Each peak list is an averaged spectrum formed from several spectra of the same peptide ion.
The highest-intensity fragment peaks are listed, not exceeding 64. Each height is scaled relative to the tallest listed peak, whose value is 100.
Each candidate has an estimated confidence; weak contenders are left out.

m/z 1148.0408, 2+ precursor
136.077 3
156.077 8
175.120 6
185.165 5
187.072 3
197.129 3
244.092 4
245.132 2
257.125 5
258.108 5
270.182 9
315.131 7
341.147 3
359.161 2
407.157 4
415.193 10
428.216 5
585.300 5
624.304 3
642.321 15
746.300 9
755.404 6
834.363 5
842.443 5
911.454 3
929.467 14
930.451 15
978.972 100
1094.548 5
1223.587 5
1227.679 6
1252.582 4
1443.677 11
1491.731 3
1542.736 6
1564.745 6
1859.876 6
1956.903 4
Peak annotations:
  156.08 y1 +H
  257.13 y2 +T
  415.19 y4 +GT
  585.30 y6 +GL
  642.32 y7 +G
  755.40 y8 +I
  842.44 y9 +S
  929.47 y10 +S
  1564.75 y16
  911.45 y10-H2O
  197.13 b2-H2O
  258.11 int(AGE)
  359.16 int(TAGE)
Interpretation: LTAGEMQGGC[Carbamidomethyl]FTISSIGGLGTTH (confidence 0.90)
PTMs: carbamidomethylation on C10; Elemental formula: C96H155N27O34S2; Theoretical neutral mass: 2294.0671 Da; Cleavages seen: 9 of 22; Protein match: Dihydrolipoyllysine-residue acetyltransferase component of pyruvate dehydrogenase complex (aceF, P06959); Residues whose order the peaks leave open: L1-Q7, G8-I13, G18-L19, G20-T21

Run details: organism=Escherichia coli. The experiment used HCD for fragmentation.